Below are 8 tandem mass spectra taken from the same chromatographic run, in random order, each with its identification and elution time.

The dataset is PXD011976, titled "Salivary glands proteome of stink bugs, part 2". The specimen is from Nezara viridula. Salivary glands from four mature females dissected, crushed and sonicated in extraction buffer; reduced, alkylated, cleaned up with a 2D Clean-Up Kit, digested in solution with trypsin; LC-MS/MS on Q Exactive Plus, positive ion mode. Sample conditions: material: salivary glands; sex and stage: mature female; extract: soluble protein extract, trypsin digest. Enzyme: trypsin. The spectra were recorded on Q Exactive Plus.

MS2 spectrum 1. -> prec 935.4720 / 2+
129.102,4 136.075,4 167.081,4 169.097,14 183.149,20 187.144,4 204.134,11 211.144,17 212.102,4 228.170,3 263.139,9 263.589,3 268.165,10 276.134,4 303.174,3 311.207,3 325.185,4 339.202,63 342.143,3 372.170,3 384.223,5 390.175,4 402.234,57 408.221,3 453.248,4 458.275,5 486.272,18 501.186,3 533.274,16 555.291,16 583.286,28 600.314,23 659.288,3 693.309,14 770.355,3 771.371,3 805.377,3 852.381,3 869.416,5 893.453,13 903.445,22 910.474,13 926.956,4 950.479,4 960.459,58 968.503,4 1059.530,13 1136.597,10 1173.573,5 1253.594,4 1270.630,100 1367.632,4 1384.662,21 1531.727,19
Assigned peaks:
| m/z | ion |
|---|---|
| 1270.630 | y12 |
| 339.202 | b3 |
| 960.459 | y9 |
| 402.234 | y4 |
| 583.286 | b5-17 |
| 600.314 | b5 |
| 903.445 | y8 |
| 1384.662 | y13 |
| 183.149 | a2 |
| 1531.727 | y14 |
| 486.272 | b4 |
| 211.144 | b2 |
| 533.274 | y5 |
| 693.309 | y6 |
| 910.474 | b8 |
| 893.453 | b8-17 |
| 1059.530 | y10 |
| 204.134 | y2 |
| 268.165 | internal-GPL |
| 1173.573 | y11 |
| 384.223 | y4-18 |
| 458.275 | a4 |
| 212.102 | internal-NP |
| 276.134 | internal-QF |
| 1253.594 | y12-17 |
| 129.102 | y1-18 |
| 926.956 | precursor-17(2+) |
| 390.175 | internal-QFN |
| 950.479 | b9-17 |
| 1367.632 | y13-17 |
| 311.207 | a3 |
Peptide matches:
1. PLQFNPNVGPLC(cam)MPTGK (prob. 99%)
Eluted at 43.4 min

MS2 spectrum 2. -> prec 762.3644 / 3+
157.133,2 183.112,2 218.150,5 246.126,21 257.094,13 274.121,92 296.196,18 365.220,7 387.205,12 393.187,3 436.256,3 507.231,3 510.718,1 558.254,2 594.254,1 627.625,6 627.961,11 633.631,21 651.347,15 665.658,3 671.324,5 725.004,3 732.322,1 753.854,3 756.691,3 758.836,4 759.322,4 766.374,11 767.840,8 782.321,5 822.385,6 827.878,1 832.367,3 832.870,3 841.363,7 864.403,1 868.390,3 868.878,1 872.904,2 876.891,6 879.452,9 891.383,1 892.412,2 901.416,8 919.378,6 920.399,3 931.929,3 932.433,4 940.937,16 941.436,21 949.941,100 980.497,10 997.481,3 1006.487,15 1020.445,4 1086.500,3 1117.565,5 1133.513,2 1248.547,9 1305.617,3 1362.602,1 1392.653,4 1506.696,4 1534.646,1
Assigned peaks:
| m/z | ion |
|---|---|
| 949.941 | y19(2+) |
| 274.121 | b2 |
| 246.126 | a2 |
| 941.436 | y19-17(2+) |
| 633.631 | y19(3+) |
| 940.937 | y19-18(2+) |
| 651.347 | y7 |
| 1006.487 | y20(2+) |
| 387.205 | b3 |
| 766.374 | y8 |
| 980.497 | y10 |
| 879.452 | y9 |
| 901.416 | y18(2+) |
| 365.220 | y3 |
| 822.385 | y16(2+) |
| 218.150 | y2 |
| 671.324 | y20(3+) |
| 1117.565 | y11 |
| 1392.653 | y14 |
| 1506.696 | y15 |
| 1020.445 | b10-17 |
| 1305.617 | y13 |
| 753.854 | y15(2+) |
| 1086.500 | y21(2+) |
| 997.481 | y20-18(2+) |
| 507.231 | internal-PGTHN |
| 436.256 | y4 |
| 393.187 | internal-PGTH |
| 756.691 | precursor-17(3+) |
| 872.904 | y17(2+) |
| 183.112 | y3(2+) |
| 892.412 | y18-18(2+) |
| 864.403 | y17-17(2+) |
Peptide matches:
1. IC(cam)IPGTHNSGMHTLN(deam)GGTAFAK (prob. 99%)
Eluted at 30.6 min

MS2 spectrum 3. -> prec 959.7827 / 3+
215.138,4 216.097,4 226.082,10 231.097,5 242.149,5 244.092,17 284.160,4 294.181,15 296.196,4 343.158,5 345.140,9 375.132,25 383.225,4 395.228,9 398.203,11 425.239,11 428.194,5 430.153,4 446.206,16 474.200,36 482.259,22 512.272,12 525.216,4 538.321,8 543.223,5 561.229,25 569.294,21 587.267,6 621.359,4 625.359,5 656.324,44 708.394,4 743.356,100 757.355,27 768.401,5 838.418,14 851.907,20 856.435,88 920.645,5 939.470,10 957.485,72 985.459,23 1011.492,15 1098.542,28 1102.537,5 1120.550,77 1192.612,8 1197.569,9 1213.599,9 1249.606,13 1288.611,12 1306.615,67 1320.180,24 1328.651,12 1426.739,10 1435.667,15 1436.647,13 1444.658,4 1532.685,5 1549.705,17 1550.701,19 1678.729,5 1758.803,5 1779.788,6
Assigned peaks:
| m/z | ion |
|---|---|
| 743.356 | y7 |
| 856.435 | b9 |
| 1120.550 | y10 |
| 957.485 | y9 |
| 1306.615 | y12 |
| 656.324 | y6 |
| 474.200 | b5 |
| 1098.542 | b11 |
| 757.355 | b8 |
| 561.229 | b6 |
| 375.132 | b4 |
| 985.459 | b10 |
| 482.259 | y4 |
| 569.294 | y5 |
| 1550.701 | y14 isotope |
| 244.092 | internal-EN |
| 1549.705 | y14 |
| 446.206 | a5 |
| 294.181 | y2 |
| 1435.667 | y13 |
| 838.418 | b9-18 |
| 1249.606 | y11 |
| 1328.651 | b13 |
| 1288.611 | y12-18 |
| 425.239 | internal-PVVE |
| 226.082 | internal-EN-18 |
| 939.470 | y9-18 |
| 395.228 | y3 |
| 345.140 | internal-TEN |
| 538.321 | internal-PVVEL |
| 1779.788 | y16 |
| 343.158 | internal-GN(deam)AV |
| 231.097 | internal-TE |
| 543.223 | b6-18 |
| 1102.537 | y10-18 |
| 1678.729 | y15 |
| 1532.685 | y14-17 |
| 284.160 | internal-VSP |
| 296.196 | internal-PVV |
| 216.097 | internal-EN-28 |
| 215.138 | internal-LT |
| 383.225 | internal-VSPV |
| 430.153 | internal-ENEG |
Peptide matches:
1. MGN(deam)AVSPVVELTENEGEYTLSSSSTFK (prob. 90%)
Eluted at 50.2 min

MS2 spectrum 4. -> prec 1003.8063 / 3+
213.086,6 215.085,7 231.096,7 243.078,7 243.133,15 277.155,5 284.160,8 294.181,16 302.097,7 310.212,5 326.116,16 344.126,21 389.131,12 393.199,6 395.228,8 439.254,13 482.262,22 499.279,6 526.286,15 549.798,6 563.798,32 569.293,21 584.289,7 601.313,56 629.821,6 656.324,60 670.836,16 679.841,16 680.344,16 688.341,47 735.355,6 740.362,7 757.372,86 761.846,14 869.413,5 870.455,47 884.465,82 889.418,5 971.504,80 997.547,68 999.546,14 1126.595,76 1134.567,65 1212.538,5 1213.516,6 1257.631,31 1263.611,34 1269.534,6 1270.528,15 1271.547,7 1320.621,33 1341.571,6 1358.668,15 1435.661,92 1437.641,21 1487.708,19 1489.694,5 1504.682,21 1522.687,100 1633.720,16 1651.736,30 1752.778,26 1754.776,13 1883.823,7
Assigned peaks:
| m/z | ion |
|---|---|
| 1522.687 | y14 |
| 1435.661 | y13 |
| 757.372 | y7 |
| 884.465 | b9 |
| 971.504 | y9 |
| 1126.595 | b11 |
| 997.547 | b10 |
| 1134.567 | y10 |
| 656.324 | y6 |
| 601.313 | b6 |
| 688.341 | b7 |
| 870.455 | y8 |
| 1263.611 | y11 |
| 1320.621 | y12 |
| 563.798 | b11(2+) |
| 1257.631 | b12 |
| 1651.736 | y15 |
| 1752.778 | y16 |
| 482.262 | y4 |
| 569.293 | y5 |
| 1504.682 | y14-18 |
| 1487.708 | b14 |
| 1633.720 | y15-18 |
| 680.344 | b13(2+) isotope |
| 294.181 | y2 |
| 679.841 | b13(2+) |
| 670.836 | b13-18(2+) |
| 1358.668 | b13 |
| 243.133 | internal-IE |
| 761.846 | y14(2+) |
| 439.254 | internal-PVIE |
| 389.131 | internal-ESN(deam)G |
| 284.160 | internal-VSP |
| 395.228 | y3 |
| 302.097 | internal-N(deam)GE |
| 584.289 | b6-17 |
| 1883.823 | y17 |
| 231.096 | internal-TE |
| 735.355 | b14-18(2+) |
| 499.279 | b10(2+) |
| 213.086 | internal-TE-18 |
| 393.199 | b8(2+) |
| 277.155 | y2-17 |
| 1212.538 | b23-17(2+) |
| 310.212 | internal-PVI |
Peptide matches:
1. KMGNAVSPVIEMTESN(deam)GEYTLTSSSTFK (prob. 99%)
Eluted at 42.4 min

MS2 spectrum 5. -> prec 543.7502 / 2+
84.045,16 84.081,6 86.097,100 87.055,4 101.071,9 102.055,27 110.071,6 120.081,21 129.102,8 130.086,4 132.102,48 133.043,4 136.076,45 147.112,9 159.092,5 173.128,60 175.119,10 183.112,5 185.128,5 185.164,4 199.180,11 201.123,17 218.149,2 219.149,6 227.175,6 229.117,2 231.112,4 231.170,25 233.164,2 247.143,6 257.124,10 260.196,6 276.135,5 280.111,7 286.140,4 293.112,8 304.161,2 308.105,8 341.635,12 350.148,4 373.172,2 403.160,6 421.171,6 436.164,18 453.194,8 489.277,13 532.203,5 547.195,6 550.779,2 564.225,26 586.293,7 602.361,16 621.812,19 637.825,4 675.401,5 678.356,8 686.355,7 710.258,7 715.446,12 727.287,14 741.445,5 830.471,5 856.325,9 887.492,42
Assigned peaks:
| m/z | ion |
|---|---|
| 86.097 | imm(L/I) |
| 132.102 | y1 |
| 136.076 | imm(Y) |
| 102.055 | imm(E) |
| 564.225 | b4 |
| 231.170 | y2 |
| 120.081 | imm(F) |
| 436.164 | b3 |
| 201.123 | internal-EV-28 |
| 84.045 | imm(E-18) |
| 727.287 | b5 |
| 257.124 | internal-QQ |
| 101.071 | imm(Q) |
| 856.325 | b6 |
| 293.112 | internal-YE |
| 308.105 | b2 |
| 280.111 | a2 |
| 710.258 | b5-17 |
| 403.160 | internal-QYE-18 |
| 547.195 | b4-17 |
| 421.171 | internal-QYE |
| 276.135 | internal-FQ |
| 133.043 | a1 |
| 229.117 | internal-EV |
Peptide matches:
1. C(cam)FQQYEVL (prob. 99%)
Eluted at 38.8 min

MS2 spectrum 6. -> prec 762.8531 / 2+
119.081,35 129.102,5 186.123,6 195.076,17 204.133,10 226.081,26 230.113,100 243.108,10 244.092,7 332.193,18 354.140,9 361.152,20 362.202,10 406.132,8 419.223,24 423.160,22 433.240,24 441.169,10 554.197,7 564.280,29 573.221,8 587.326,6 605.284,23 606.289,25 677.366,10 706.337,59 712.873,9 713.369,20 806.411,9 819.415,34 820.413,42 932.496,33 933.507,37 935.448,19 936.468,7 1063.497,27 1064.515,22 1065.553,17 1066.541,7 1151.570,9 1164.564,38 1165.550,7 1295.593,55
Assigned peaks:
| m/z | ion |
|---|---|
| 230.113 | b2 |
| 1295.593 | y11 |
| 1164.564 | y10 |
| 564.280 | y5 |
| 1063.497 | y9 |
| 433.240 | y4 |
| 361.152 | b3 |
| 935.448 | y8 |
| 362.202 | y3 |
| 677.366 | y6 |
| 806.411 | y7 |
| 129.102 | y1-18 |
Peptide matches:
1. TQMTQEEIMANTK (prob. 99%)
Eluted at 22.4 min

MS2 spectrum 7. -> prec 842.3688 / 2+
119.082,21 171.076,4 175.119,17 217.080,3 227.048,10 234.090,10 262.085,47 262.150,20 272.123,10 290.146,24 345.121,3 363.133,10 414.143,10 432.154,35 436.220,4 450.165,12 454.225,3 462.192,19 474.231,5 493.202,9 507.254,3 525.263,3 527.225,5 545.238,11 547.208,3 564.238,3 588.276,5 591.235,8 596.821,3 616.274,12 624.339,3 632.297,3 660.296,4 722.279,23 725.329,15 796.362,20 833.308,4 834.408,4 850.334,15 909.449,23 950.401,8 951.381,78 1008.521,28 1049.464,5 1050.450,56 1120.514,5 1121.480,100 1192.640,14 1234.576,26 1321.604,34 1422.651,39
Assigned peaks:
| m/z | ion |
|---|---|
| 1121.480 | y10 |
| 951.381 | y8 |
| 1050.450 | y9 |
| 262.085 | b2 |
| 1422.651 | y13 |
| 432.154 | b4-18 |
| 1321.604 | y12 |
| 1234.576 | y11 |
| 290.146 | y2 |
| 722.279 | y6 |
| 462.192 | y4 |
| 175.119 | y1 |
| 850.334 | y7 |
| 450.165 | b4 |
| 616.274 | b6-18 |
| 545.238 | b5-18 |
| 234.090 | a2 |
| 363.133 | b3 |
| 591.235 | y5 |
| 834.408 | b8 |
| 833.308 | y7-17 |
| 345.121 | b3-18 |
Peptide matches:
1. TC(cam)TSIAVTQMEGN(deam)DR (prob. 98%)
Eluted at 24.9 min

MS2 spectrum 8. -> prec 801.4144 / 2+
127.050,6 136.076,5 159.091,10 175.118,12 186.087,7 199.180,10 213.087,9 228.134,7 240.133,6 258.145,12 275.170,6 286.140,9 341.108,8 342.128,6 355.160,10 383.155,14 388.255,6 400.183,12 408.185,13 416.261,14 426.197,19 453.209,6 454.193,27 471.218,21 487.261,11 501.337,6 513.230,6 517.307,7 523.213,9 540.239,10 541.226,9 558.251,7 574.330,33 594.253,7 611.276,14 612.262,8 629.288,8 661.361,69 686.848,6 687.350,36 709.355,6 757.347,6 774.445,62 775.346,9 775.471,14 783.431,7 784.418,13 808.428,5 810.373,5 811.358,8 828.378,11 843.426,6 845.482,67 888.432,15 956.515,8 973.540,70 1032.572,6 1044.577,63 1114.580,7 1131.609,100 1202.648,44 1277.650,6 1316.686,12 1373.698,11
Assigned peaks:
| m/z | ion |
|---|---|
| 1131.609 | y12 |
| 973.540 | y10 |
| 661.361 | y7 |
| 845.482 | y9 |
| 1044.577 | y11 |
| 774.445 | y8 |
| 1202.648 | y13 |
| 574.330 | y6 |
| 454.193 | b5-17 |
| 471.218 | b5 |
| 416.261 | y4 |
| 611.276 | b7-18 |
| 383.155 | b4-17 |
| 1316.686 | y14 |
| 400.183 | b4 |
| 175.118 | y1 |
| 258.145 | a3 |
| 828.378 | b9 |
| 540.239 | b6-18 |
| 541.226 | b6-17 |
| 286.140 | b3 |
| 811.358 | b9-17 |
| 612.262 | b7-17 |
| 956.515 | y10-17 |
| 629.288 | b7 |
| 558.251 | b6 |
| 186.087 | internal-NA |
| 228.134 | internal-LN |
| 1114.580 | y12-17 |
| 517.307 | y5 |
| 757.347 | b8 |
| 453.209 | b5-18 |
| 810.373 | b9-18 |
Peptide matches:
1. N(deam)GLNASAQALSGTGALR (prob. 90%)
Eluted at 33.0 min